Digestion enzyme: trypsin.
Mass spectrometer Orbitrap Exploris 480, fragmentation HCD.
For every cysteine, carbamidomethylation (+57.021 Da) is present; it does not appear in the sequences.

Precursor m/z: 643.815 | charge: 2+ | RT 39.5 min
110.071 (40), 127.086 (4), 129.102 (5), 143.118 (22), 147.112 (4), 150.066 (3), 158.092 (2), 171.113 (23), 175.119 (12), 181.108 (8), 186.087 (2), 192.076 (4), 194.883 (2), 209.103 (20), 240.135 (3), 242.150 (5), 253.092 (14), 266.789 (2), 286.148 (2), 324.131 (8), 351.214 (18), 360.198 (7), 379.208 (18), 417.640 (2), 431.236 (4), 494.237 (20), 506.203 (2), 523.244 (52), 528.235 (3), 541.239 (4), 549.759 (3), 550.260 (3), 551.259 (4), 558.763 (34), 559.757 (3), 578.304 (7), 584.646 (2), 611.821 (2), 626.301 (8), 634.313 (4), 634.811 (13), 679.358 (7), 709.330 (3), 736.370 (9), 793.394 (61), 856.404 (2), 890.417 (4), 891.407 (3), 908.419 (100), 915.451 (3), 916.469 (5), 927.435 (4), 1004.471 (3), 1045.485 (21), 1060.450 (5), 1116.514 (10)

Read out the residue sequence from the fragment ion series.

With a charge of 2+, the precursor at m/z 643.815 amounts to 1285.615 Da as a neutral molecule.

Starting from water plus a proton (19.018), the y series reads from the C-terminus:
y1 175.119: +156.101 = R
y3 360.198: +185.079 = tentatively A + N, or G + Q, order unknown
y4 431.236: +71.038 = A
y5 578.304: +147.068 = F
y6 679.358: +101.054 = T
y7 736.370: +57.012 = G
y8 793.394: +57.024 = G
y9 908.419: +115.025 = D
y10 1045.485: +137.066 = H
y11 1116.514: +71.029 = A
What is left from the last y ion to MH+: 170.11 = tentatively A + V, or G + L/I, order unknown

From a start of one proton (1.007), the b ions read from the N-terminal end:
b2 171.113: +170.106 = tentatively A + V, or G + L/I, order unknown
b3 242.150: +71.037 = A
b4 379.208: +137.058 = H
b5 494.237: +115.029 = D
b6 551.259: +57.022 = G
b8 709.330: +158.071 = tentatively A + S, or G + T, order unknown
b9 856.404: +147.074 = F
b10 927.435: +71.031 = A
Going from the last b ion to the whole peptide (MH+ minus water): 341.18 = a gap of unknown composition

Partial sequence: [170.106]AHDGGTFA[185.079]R.

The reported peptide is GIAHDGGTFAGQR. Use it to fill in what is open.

- GI: calculated 170.106, observed 170.106
- GQ: calculated 185.080, observed 185.079
Whole peptide: calculated 1285.616 Da, measured 1285.615.

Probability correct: 99%
Fragment ions:
175.119 → y1 +R
360.198 → y3 +GQ
431.236 → y4 +A
578.304 → y5 +F
679.358 → y6 +T
736.370 → y7 +G
793.394 → y8 +G
908.419 → y9 +D
1045.485 → y10 +H
523.244 → y10++
1116.514 → y11 +A
558.763 → y11++
171.113 → b2 +GI
242.150 → b3 +A
379.208 → b4 +H
494.237 → b5 +D
551.259 → b6 +G
709.330 → b8 +GT
856.404 → b9 +F
927.435 → b10 +A
158.092 → y1-NH3
286.148 → y2-NH3
890.417 → y9-H2O
891.407 → y9-NH3
549.759 → y11-H2O++
143.118 → a2
351.214 → a4
634.811 → parent-H2O++
181.108 → int(AH-CO)
186.087 → int(GQ)
209.103 → int(AH)
253.092 → int(HD)
324.131 → int(AHD)
110.071 → imm. H
550.260 → y11-H2O++ M+1